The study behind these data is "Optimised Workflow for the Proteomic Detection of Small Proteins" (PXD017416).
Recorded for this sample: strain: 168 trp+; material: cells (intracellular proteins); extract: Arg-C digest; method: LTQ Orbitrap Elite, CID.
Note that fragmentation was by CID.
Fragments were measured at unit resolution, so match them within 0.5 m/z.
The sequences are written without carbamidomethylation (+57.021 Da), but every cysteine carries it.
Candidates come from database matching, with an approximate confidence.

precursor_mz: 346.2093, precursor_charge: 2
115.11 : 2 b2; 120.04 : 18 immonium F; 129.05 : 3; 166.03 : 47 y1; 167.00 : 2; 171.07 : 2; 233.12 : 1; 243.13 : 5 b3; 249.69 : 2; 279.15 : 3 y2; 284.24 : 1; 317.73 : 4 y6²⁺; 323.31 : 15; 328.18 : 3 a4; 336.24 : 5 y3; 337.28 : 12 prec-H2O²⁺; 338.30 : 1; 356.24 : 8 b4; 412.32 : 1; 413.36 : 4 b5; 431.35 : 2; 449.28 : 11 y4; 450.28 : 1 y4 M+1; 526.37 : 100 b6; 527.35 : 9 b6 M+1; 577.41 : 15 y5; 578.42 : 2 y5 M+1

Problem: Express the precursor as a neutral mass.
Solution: In daltons, 690.404, from (m/z − 1.00728) × 2.

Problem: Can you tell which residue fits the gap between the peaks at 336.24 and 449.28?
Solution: Gap: 113.04 | Match: leucine or isoleucine (L/I) | Residue mass: 113.08

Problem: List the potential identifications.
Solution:
* GGKIGLF - 99%

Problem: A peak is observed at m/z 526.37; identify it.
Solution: The signal at m/z 526.37 is annotated b6: the first 6 residues (GGKIGL), charge 1+.

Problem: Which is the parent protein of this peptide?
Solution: ATP synthase subunit beta (atpD, P37809), residues 151 to 157.

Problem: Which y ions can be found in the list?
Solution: y1, y2, y3, y4, y5 and y6.